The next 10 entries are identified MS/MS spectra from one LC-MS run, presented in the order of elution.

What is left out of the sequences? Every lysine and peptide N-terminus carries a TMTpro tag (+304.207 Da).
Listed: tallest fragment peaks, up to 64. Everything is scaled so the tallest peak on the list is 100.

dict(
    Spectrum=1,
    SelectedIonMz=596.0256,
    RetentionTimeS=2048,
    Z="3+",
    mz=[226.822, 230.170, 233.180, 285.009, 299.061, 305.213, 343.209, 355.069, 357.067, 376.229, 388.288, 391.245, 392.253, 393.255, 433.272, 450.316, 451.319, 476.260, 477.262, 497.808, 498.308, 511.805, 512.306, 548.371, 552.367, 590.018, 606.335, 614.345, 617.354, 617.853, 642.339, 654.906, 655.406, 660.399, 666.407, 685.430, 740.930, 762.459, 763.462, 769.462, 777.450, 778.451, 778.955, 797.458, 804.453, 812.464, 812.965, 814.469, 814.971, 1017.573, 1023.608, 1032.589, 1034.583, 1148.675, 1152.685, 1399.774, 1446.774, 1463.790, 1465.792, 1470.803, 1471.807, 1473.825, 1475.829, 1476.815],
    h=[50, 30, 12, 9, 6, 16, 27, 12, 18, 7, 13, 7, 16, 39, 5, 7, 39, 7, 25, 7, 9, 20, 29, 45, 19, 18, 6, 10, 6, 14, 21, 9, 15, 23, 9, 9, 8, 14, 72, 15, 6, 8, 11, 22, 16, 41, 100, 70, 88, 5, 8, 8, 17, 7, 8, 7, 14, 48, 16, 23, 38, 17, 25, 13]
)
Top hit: GDKNPNTK - 0.99
Explained intensity: 20%; Residues the ladder does not order: G1-D2, K3-N4
Assigned peaks:
m/z 451.319: y1
m/z 552.367: y2
m/z 666.407: y3
m/z 763.462: y4
m/z 655.406: y6++
m/z 477.262: b2
m/z 1023.608: b4
m/z 512.306: b4++
m/z 617.853: b6++
m/z 590.018: prec-H2O+++
m/z 305.213: cleaved tag

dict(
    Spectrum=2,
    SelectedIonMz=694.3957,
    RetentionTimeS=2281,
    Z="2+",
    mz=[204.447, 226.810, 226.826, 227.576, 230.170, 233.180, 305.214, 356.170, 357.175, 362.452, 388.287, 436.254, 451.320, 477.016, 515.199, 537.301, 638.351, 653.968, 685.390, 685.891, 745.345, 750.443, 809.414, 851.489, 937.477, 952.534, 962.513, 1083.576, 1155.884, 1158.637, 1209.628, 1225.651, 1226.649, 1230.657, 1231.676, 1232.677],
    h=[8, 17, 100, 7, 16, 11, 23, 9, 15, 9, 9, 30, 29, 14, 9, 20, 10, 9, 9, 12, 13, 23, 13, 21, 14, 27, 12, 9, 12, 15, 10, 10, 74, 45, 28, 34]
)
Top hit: MTTGNQK - 0.98
Explained intensity: 32%; Residues the ladder does not order: G4-N5
Assigned peaks:
m/z 451.320: y1
m/z 750.443: y4
m/z 851.489: y5
m/z 952.534: y6
m/z 436.254: b1
m/z 537.301: b2
m/z 638.351: b3
m/z 809.414: b5
m/z 937.477: b6
m/z 685.390: prec-H2O++
m/z 305.214: cleaved tag
m/z 685.891: prec-H2O++ isotope

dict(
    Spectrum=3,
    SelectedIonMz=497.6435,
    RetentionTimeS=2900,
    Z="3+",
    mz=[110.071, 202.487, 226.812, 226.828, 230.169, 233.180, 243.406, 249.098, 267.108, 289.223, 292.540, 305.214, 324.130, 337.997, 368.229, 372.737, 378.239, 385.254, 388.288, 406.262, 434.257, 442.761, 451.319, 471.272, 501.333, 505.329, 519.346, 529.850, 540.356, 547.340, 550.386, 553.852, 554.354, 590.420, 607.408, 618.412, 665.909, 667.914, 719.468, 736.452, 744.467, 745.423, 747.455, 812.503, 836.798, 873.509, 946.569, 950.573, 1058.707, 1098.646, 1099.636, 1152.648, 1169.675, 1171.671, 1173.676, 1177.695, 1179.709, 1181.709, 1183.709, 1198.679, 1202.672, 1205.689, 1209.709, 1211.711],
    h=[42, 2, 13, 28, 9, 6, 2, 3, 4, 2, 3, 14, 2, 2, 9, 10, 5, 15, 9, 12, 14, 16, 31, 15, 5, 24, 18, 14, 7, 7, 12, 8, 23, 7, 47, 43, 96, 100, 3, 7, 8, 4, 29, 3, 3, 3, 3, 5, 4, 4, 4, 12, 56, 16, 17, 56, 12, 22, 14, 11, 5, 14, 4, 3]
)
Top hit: TVLEHGVK - 0.99
Explained intensity: 32%; Residues the ladder does not order: none
Assigned peaks:
m/z 451.319: y1
m/z 550.386: y2
m/z 607.408: y3
m/z 744.467: y4
m/z 372.737: y4++
m/z 873.509: y5
m/z 406.262: b1
m/z 505.329: b2
m/z 618.412: b3
m/z 747.455: b4
m/z 442.761: b5++
m/z 471.272: b6++
m/z 590.420: a3
m/z 324.130: int. EHG
m/z 110.071: immonium H
m/z 305.214: cleaved tag

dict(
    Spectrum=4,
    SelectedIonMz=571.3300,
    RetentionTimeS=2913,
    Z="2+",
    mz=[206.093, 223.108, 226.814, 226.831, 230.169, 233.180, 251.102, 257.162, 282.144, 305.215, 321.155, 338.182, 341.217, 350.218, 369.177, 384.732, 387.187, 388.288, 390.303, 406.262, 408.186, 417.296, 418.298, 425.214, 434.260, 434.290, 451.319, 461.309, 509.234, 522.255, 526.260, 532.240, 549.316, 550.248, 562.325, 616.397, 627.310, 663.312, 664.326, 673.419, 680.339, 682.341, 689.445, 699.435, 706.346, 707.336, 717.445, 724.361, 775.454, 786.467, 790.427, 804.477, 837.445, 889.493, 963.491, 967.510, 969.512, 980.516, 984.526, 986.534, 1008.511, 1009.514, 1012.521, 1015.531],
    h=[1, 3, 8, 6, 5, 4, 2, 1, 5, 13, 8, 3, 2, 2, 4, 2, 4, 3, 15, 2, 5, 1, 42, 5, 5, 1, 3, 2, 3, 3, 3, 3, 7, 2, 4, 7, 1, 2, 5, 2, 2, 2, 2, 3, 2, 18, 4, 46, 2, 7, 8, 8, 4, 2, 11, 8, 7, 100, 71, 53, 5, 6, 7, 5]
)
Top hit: LPTTSYR - 0.99
Explained intensity: 35%; Residues the ladder does not order: Y6-R7
Assigned peaks:
m/z 338.182: y2
m/z 425.214: y3
m/z 526.260: y4
m/z 627.310: y5
m/z 724.361: y6
m/z 418.298: b1
m/z 616.397: b3
m/z 717.445: b4
m/z 804.477: b5
m/z 321.155: y2-NH3
m/z 408.186: y3-NH3
m/z 509.234: y4-NH3
m/z 706.346: y6-H2O
m/z 707.336: y6-NH3
m/z 699.435: b4-H2O
m/z 786.467: b5-H2O
m/z 390.303: a1
m/z 562.325: prec-H2O++
m/z 387.187: int. PTTS
m/z 550.248: int. PTTSY
m/z 305.215: cleaved tag

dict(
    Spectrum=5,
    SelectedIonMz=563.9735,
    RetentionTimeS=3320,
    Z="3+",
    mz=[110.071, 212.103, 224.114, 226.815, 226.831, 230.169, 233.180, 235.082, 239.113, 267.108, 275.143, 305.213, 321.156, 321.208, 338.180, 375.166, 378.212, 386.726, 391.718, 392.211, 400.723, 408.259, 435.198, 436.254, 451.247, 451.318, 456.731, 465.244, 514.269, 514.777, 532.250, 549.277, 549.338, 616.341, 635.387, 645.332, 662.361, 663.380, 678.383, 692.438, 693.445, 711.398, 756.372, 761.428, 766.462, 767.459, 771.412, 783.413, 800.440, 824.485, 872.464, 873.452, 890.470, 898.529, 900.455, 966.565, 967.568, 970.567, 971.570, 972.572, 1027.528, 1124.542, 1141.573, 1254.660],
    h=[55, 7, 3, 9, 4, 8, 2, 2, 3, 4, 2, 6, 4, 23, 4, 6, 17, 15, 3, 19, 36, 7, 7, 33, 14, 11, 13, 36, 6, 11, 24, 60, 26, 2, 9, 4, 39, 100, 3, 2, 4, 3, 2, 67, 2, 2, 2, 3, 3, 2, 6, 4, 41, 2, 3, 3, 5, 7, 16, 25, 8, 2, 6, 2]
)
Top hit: MINHEVLPNYR - 0.99
Explained intensity: 77%; Residues the ladder does not order: P8-N9, Y10-R11
Assigned peaks:
m/z 338.180: y2
m/z 549.277: y4
m/z 275.143: y4++
m/z 662.361: y5
m/z 761.428: y6
m/z 890.470: y7
m/z 1027.528: y8
m/z 514.269: y8++
m/z 1141.573: y9
m/z 1254.660: y10
m/z 436.254: b1
m/z 549.338: b2
m/z 663.380: b3
m/z 800.440: b4
m/z 400.723: b4++
m/z 465.244: b5++
m/z 514.777: b6++
m/z 321.156: y2-NH3
m/z 435.198: y3-NH3
m/z 532.250: y4-NH3
m/z 645.332: y5-NH3
m/z 872.464: y7-H2O
m/z 873.452: y7-NH3
m/z 1124.542: y9-NH3
m/z 783.413: b4-NH3
m/z 391.718: b4-H2O++
m/z 392.211: b4-NH3++
m/z 456.731: b5-NH3++
m/z 408.259: a1
m/z 635.387: a3
m/z 212.103: int. PN
m/z 239.113: int. HE-CO
m/z 267.108: int. HE
m/z 375.166: int. PNY
m/z 110.071: immonium H
m/z 305.213: cleaved tag

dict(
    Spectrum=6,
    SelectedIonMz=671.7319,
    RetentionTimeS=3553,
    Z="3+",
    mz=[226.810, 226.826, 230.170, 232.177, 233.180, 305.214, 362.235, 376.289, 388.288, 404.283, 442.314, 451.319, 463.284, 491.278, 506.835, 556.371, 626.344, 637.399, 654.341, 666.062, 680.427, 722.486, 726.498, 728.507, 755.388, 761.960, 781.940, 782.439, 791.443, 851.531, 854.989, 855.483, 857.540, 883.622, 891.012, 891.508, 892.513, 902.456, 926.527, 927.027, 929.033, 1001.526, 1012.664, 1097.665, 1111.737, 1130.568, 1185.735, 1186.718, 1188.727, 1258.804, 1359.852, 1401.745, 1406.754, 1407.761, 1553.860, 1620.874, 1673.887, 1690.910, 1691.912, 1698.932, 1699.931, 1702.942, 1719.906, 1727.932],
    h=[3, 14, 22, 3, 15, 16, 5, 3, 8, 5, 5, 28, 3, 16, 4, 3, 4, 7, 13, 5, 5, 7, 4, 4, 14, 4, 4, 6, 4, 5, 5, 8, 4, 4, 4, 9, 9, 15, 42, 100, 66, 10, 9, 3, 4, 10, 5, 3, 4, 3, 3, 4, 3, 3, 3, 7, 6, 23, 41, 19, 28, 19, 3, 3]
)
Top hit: GEYTFVEKK - 0.99
Explained intensity: 27%; Residues the ladder does not order: none
Assigned peaks:
m/z 451.319: y1
m/z 883.622: y2
m/z 442.314: y2++
m/z 1012.664: y3
m/z 506.835: y3++
m/z 1111.737: y4
m/z 556.371: y4++
m/z 1258.804: y5
m/z 1359.852: y6
m/z 680.427: y6++
m/z 761.960: y7++
m/z 362.235: b1
m/z 491.278: b2
m/z 654.341: b3
m/z 755.388: b4
m/z 902.456: b5
m/z 1001.526: b6
m/z 1130.568: b7
m/z 781.940: b8++
m/z 463.284: a2
m/z 626.344: a3
m/z 666.062: prec-NH3+++
m/z 305.214: cleaved tag
m/z 782.439: b8++ isotope

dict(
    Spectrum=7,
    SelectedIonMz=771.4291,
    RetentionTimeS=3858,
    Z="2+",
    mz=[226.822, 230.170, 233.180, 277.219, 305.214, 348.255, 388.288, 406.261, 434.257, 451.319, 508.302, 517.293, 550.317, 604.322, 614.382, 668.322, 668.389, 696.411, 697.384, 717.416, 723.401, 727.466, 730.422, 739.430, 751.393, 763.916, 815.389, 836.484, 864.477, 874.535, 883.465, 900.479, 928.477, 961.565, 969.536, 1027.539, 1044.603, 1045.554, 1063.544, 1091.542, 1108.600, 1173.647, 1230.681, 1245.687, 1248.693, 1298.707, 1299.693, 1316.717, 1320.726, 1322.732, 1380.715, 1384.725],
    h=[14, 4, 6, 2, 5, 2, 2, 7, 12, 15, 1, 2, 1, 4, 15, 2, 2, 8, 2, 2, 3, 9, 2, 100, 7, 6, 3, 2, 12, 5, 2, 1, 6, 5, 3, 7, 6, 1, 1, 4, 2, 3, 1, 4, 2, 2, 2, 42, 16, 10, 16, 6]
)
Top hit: EM(ox)SFLYK - 0.99
Explained intensity: 58%; Residues the ladder does not order: none
Assigned peaks:
m/z 451.319: y1
m/z 614.382: y2
m/z 727.466: y3
m/z 874.535: y4
m/z 961.565: y5
m/z 1108.600: y6
m/z 434.257: b1
m/z 668.322: b3
m/z 815.389: b4
m/z 928.477: b5
m/z 1091.542: b6
m/z 1044.603: y6-CH4SO
m/z 517.293: b2-CH4SO
m/z 604.322: b3-CH4SO
m/z 751.393: b4-CH4SO
m/z 864.477: b5-CH4SO
m/z 1027.539: b6-CH4SO
m/z 406.261: a1
m/z 900.479: a5
m/z 1063.544: a6
m/z 739.430: prec-CH4SO++
m/z 305.214: cleaved tag

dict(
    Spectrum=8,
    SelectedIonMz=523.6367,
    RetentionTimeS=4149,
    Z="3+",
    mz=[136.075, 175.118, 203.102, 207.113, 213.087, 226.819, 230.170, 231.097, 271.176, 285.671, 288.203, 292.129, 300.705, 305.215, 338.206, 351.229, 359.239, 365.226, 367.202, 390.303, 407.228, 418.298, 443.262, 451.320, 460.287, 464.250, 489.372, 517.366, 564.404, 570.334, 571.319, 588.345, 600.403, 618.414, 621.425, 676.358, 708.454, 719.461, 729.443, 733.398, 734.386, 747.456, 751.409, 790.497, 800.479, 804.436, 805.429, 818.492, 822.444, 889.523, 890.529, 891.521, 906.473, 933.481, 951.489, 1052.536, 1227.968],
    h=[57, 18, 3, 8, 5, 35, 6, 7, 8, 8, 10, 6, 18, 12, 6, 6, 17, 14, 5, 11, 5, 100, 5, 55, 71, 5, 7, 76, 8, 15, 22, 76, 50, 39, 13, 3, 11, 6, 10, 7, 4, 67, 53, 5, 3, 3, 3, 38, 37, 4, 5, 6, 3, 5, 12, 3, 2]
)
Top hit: LVTEAYQTAIR - 0.90; or IVTEAYQTALR - 0.05
The sequence fits with Ile and with Leu.
Explained intensity: 80%; Residues the ladder does not order: none
Assigned peaks, taking the likeliest candidate:
m/z 175.118: y1
m/z 288.203: y2
m/z 359.239: y3
m/z 460.287: y4
m/z 588.345: y5
m/z 751.409: y6
m/z 822.444: y7
m/z 951.489: y8
m/z 1052.536: y9
m/z 418.298: b1
m/z 517.366: b2
m/z 618.414: b3
m/z 747.456: b4
m/z 818.492: b5
m/z 271.176: y2-NH3
m/z 443.262: y4-NH3
m/z 570.334: y5-H2O
m/z 571.319: y5-NH3
m/z 285.671: y5-H2O++
m/z 733.398: y6-H2O
m/z 734.386: y6-NH3
m/z 367.202: y6-H2O++
m/z 804.436: y7-H2O
m/z 933.481: y8-H2O
m/z 600.403: b3-H2O
m/z 729.443: b4-H2O
m/z 800.479: b5-H2O
m/z 390.303: a1
m/z 489.372: a2
m/z 719.461: a4
m/z 790.497: a5
m/z 203.102: int. TE-CO
m/z 213.087: int. TE-H2O
m/z 231.097: int. TE
m/z 292.129: int. YQ
m/z 136.075: immonium Y
m/z 305.215: cleaved tag

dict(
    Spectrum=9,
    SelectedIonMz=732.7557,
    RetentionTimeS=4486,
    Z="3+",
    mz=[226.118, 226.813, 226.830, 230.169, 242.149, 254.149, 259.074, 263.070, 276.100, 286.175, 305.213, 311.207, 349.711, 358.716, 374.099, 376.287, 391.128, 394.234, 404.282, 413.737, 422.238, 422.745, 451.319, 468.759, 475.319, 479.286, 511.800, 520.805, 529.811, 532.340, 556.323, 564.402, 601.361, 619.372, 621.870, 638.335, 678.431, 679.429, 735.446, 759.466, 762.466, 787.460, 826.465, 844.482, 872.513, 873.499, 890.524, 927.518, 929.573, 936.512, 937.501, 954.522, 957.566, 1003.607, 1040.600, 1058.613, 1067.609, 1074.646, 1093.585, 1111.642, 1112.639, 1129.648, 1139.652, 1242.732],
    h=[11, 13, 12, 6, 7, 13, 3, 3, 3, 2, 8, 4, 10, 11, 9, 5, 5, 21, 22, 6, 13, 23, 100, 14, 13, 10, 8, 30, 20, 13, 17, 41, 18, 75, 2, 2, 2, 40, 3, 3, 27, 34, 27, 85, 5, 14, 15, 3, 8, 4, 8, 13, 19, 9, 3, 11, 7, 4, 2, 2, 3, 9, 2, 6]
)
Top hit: VAGSPAGITALQM(ox)DIK - 0.99
Explained intensity: 73%; Residues the ladder does not order: P5-A6
Assigned peaks:
m/z 451.319: y1
m/z 564.402: y2
m/z 679.429: y3
m/z 826.465: y4
m/z 413.737: y4++
m/z 954.522: y5
m/z 1067.609: y6
m/z 404.282: b1
m/z 475.319: b2
m/z 532.340: b3
m/z 619.372: b4
m/z 787.460: b6
m/z 844.482: b7
m/z 957.566: b8
m/z 1058.613: b9
m/z 1129.648: b10
m/z 1242.732: b11
m/z 762.466: y4-CH4SO
m/z 890.524: y5-CH4SO
m/z 936.512: y5-H2O
m/z 937.501: y5-NH3
m/z 468.759: y5-H2O++
m/z 1003.607: y6-CH4SO
m/z 1074.646: y7-CH4SO
m/z 601.361: b4-H2O
m/z 1040.600: b9-H2O
m/z 1111.642: b10-H2O
m/z 376.287: a1
m/z 759.466: a6
m/z 929.573: a8
m/z 226.118: int. PAG
m/z 242.149: int. LQ
m/z 263.070: int. M(ox)D
m/z 276.100: int. QM(ox)
m/z 286.175: int. ITA
m/z 391.128: int. QM(ox)D
m/z 305.213: cleaved tag
m/z 1112.639: b10-H2O isotope

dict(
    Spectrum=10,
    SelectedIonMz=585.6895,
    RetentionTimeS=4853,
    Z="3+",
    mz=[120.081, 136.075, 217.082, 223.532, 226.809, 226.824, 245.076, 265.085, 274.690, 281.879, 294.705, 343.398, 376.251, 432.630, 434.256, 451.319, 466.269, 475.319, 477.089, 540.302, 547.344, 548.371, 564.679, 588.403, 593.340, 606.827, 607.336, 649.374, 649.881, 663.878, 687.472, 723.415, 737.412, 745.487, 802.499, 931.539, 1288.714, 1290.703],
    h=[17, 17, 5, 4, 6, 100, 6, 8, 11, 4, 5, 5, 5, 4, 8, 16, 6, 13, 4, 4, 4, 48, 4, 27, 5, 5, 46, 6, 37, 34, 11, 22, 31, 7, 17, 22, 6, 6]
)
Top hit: AVLVDEYLPK - 0.99
Explained intensity: 32%; Residues the ladder does not order: Y7-L8
Assigned peaks:
m/z 451.319: y1
m/z 548.371: y2
m/z 274.690: y2++
m/z 376.251: b1
m/z 475.319: b2
m/z 588.403: b3
m/z 687.472: b4
m/z 802.499: b5
m/z 931.539: b6
m/z 136.075: immonium Y

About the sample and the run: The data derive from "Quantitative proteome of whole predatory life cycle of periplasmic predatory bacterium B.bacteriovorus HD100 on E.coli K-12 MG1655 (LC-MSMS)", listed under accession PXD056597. The sample comes from Bdellovibrio bacteriovorus HD100. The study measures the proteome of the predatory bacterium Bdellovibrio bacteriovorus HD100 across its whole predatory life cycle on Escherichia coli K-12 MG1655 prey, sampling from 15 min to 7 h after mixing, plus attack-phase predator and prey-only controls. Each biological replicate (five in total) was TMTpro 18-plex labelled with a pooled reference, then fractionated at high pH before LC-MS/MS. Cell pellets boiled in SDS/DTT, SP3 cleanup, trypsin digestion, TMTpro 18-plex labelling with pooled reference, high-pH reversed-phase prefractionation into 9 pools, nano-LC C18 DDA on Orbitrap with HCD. The sample: strain: HD100 and K-12 MG1655; material: cell pellet; genotype: wild type; medium: Ca/HEPES buffer. The proteins had been digested by trypsin. Data acquired on Orbitrap Fusion Lumos.